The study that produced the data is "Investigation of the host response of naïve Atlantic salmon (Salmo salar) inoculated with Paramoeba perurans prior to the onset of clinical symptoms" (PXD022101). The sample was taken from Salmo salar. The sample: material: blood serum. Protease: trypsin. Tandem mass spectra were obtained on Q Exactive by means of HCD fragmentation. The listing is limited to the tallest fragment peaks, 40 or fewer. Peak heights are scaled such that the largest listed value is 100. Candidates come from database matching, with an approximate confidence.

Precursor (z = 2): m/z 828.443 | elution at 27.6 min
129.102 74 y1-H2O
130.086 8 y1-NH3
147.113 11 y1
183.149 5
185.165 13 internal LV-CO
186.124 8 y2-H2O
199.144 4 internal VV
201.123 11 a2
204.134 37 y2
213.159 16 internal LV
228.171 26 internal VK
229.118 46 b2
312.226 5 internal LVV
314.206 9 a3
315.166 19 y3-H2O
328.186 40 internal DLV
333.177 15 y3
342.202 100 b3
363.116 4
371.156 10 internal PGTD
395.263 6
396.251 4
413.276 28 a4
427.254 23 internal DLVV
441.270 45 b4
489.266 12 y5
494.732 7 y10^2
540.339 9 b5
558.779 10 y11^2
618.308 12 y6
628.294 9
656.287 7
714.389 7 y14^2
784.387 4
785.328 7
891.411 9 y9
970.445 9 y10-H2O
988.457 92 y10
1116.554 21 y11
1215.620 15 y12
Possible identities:
* IDLVVKPGTDEGVEGK [99%]
Explained intensity: 94%
Cleavages seen: 11 of 15
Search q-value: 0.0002
Precursor neutral mass: 1654.871 Da